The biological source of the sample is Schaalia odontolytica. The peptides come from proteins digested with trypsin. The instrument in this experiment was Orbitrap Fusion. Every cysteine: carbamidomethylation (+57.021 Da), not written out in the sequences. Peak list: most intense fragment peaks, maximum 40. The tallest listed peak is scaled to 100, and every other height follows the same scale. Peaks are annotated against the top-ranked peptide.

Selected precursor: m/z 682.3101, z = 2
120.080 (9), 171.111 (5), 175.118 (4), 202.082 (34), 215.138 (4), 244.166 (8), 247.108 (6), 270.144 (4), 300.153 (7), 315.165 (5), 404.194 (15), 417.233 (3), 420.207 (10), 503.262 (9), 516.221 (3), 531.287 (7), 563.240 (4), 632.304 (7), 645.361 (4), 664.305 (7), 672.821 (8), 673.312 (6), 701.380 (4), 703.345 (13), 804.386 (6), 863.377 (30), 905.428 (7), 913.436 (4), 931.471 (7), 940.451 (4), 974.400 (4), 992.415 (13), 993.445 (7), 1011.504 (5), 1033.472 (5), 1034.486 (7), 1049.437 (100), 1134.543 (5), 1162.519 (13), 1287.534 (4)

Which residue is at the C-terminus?
K = lysine.

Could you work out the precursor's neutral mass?
Evaluating 2 × (m/z − 1.00728) gives 1362.606 Da.

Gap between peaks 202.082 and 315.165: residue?
The two peaks differ by 113.083; this matches leucine or isoleucine (L/I), residue mass 113.084.

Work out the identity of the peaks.
* 171.11 = int IG
* 202.08 = b2
* 244.17 = y2
* 300.15 = int IGE
* 315.17 = b3
* 404.19 = y3
* 503.26 = y4
* 516.22 = y9-18^2
* 632.30 = y5
* 703.35 = y6
* 863.38 = y7
* 974.40 = y8-18
* 992.42 = y8
* 1049.44 = y9
* 1162.52 = y10

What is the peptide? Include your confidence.
1. SNIGECAEVCPK (prob. 90%)

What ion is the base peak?
The signal at m/z 1049.437 corresponds to y9, namely the last 9 residues (GECAEVCPK), charge 1+.

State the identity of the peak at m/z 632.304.
The ion at m/z 632.304 is y5, corresponding to the last 5 residues (EVCPK), charge 1+.